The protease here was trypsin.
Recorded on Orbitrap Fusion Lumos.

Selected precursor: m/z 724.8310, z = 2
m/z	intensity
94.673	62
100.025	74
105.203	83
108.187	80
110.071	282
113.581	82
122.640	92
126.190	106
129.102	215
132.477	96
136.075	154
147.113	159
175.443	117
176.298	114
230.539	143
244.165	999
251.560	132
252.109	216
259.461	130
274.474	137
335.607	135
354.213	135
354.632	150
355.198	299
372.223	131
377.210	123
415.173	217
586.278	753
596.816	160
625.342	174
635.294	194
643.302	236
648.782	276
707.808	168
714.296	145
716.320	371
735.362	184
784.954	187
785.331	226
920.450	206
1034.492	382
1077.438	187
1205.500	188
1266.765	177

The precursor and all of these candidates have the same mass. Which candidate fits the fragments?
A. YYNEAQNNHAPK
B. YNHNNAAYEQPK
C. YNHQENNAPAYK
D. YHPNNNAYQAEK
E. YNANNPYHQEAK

Best fit: B
Matched b and y ions stand at 4 for A, 13 for B, 5 for C, 2 for D and 3 for E.

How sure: 0.99
Assignments:
- y2, 244.17
- y10++, 586.28
- y9, 1034.49
- precursor-NH3++, 716.32
- y3-NH3, 355.20
- imm(H), 110.07
- y11++, 643.30
- b7, 785.33
- b3, 415.17
- int. NH, 252.11
- y1-H2O, 129.10
- y8, 920.45
- b10, 1205.50
- b9, 1077.44
- y6, 735.36
- y1, 147.11
- imm(Y), 136.08
- b6, 714.30
- y3-H2O, 354.21
- y3, 372.22